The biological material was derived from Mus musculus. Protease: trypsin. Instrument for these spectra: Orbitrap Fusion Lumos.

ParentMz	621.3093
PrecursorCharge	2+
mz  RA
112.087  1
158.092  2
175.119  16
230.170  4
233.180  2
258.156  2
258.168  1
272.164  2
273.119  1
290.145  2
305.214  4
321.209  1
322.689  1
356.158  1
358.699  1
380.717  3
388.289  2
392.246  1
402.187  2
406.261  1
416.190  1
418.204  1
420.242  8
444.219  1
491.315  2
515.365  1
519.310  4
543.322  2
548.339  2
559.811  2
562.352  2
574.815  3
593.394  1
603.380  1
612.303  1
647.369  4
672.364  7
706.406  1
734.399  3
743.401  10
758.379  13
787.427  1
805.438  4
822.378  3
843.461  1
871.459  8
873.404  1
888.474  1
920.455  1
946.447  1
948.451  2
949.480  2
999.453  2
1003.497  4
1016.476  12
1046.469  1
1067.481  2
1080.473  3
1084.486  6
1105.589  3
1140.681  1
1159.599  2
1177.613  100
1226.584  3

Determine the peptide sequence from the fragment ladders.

Neutral precursor mass: 1240.604 Da, from m/z 621.3093 at charge 2+.

y series, read from the C-terminus, beginning at water plus a proton (19.018):
y1 175.119: +156.101 = R
y2 290.145: +115.026 = D
y? 822.378: +532.233 = a gap, left open
Remainder from the last y ion to MH+: 419.23 = D with the terminal +304.21

b series, reading in from the N-terminus, initial value a proton (1.007):
b1 420.242: +419.235 = D with the terminal +304.21
b2 519.310: +99.068 = V
b3 647.369: +128.059 = Q
b4 734.399: +87.030 = S
b5 805.438: +71.039 = A
From the last b ion to the whole peptide (MH+ - H2O): 418.16 = a gap, left open

b 805.438 plus y 290.145 differs from the neutral mass plus two protons by 147.04 = M(+15.99)

So the match is (+304.21)-DVQSAM(+15.99)DR, and its mass works out to 1240.604 Da.

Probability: 99%
Matched peaks:
y1: 175.119
y7-CH4SO: 758.379
b1: 420.242
b3: 647.369
b5: 805.438
b7-CH4SO: 1003.497
b2: 519.310
intact tag: 305.214
b4: 734.399
y7: 822.378
y2: 290.145
a2: 491.315
y1-NH3: 158.092
a4: 706.406
b6-CH4SO: 888.474
y4-CH4SO: 444.219
a1: 392.246
Imm-R-NH3: 112.087
b5-H2O: 787.427
precursor-H2O^2+: 612.303
y2-NH3: 273.119